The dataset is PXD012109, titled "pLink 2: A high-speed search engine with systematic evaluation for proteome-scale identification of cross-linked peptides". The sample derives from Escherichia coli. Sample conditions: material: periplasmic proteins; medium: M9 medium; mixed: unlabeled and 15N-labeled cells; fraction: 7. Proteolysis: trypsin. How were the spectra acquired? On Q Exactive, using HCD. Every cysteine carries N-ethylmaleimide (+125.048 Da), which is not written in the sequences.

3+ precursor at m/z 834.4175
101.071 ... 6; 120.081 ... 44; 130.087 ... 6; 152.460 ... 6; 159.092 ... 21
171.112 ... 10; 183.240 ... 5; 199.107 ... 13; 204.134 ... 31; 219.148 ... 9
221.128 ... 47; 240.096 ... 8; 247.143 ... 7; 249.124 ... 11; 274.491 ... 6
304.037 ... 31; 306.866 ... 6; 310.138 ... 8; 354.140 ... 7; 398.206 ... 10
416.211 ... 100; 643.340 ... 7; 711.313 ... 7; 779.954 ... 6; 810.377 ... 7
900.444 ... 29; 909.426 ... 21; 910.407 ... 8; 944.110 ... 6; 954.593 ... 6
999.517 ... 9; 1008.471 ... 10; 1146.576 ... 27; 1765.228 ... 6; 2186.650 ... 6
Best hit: TFPTPPDSWQVVFVEQNLPDGK, probability 90%
Elemental formula: C116H169N27O35
Theoretical neutral mass: 2500.2274 Da
Share of listed intensity explained: 73%
Bond coverage: 7 of 21
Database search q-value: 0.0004
Organism: Escherichia coli
Peak assignments:
y2	204.134
y4	416.211
y6	643.340
y8	900.444
y9	999.517
y10	1146.576
b2	249.124
y1-NH3	130.087
y4-H2O	398.206
a2	221.128
internal PT-CO	171.112
internal PT	199.107
internal VF-CO	219.148
internal VF	247.143
internal PPD	310.138
internal PPDSWQ	711.313
Imm-Q	101.071
Imm-F	120.081
Imm-W	159.092